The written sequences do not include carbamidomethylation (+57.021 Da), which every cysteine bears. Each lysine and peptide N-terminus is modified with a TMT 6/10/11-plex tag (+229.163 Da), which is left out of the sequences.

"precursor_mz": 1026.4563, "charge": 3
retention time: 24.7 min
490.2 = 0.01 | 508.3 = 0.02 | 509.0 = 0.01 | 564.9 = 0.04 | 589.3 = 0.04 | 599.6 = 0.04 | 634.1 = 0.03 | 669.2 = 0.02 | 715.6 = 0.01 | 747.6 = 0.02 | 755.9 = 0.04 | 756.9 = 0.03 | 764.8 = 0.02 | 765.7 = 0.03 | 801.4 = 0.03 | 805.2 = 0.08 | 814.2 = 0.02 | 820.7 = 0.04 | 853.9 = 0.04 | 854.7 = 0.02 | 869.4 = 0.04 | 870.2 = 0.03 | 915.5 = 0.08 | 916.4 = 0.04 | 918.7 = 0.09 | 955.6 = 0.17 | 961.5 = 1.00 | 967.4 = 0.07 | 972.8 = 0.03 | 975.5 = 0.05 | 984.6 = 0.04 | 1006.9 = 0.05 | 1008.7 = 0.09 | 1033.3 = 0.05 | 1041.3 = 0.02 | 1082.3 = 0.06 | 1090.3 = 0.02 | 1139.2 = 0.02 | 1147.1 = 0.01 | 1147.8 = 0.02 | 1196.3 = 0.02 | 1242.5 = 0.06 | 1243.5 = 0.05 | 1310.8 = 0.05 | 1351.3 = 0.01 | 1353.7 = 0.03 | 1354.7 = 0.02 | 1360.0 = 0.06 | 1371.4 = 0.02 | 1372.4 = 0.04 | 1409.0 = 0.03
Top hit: KQHYLS(ph)S(ph)EDEPDDNPDVLDSR (confidence 80%); or KQHY(ph)LSS(ph)EDEPDDNPDVLDSR (confidence 10%); or KQHY(ph)LS(ph)SEDEPDDNPDVLDSR (confidence 10%)
Source protein: Biorientation of chromosomes in cell division protein 1-like 1 (BOD1L1, Q8NFC6); Measured neutral mass: 3076.347 Da
Ion assignments (best match):
| m/z | ion |
|---|---|
| 490.2 | y4 |
| 589.3 | y5 |
| 599.6 | b6-H3PO4²⁺ |
| 747.6 | b8-H3PO4²⁺ |
| 801.4 | y7 |
| 805.2 | b9-H3PO4²⁺ |
| 853.9 | b9²⁺ |
| 869.4 | b10-H3PO4²⁺ |
| 915.5 | y8 |
| 916.4 | y8 13C |
| 918.7 | b10²⁺ |
| 1196.3 | b16-H3PO4²⁺ |
| 1242.5 | y11 |
| 1243.5 | y11 13C |
| 1360.0 | b19-H3PO4²⁺ |
| 1371.4 | y12 |

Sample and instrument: Organism of origin: Homo sapiens. The study asks which protein expression and phosphorylation changes follow microtubule depolymerization by vincristine in G1-phase primary acute lymphoblastic leukemia cells. Elutriated G1 cells were treated with vehicle or vincristine for 12 h, with or without palbociclib pretreatment to block death induction, in biological triplicate and measured by TMT-multiplexed phosphoproteomics and total proteomics. Conditions of this sample: strain: ALL-5 primary acute lymphoblastic leukemia cells; material: cells (G1 phase, elutriated); health: acute lymphoblastic leukemia; medium: Iscove's Modified Dulbecco's Medium with supplements; extract: phosphopeptide enriched (TiO2 and Fe-NTA). Protease for the digest: trypsin. Spectra from Orbitrap Fusion Lumos. MS2 resolution: low (0.5 m/z tolerance).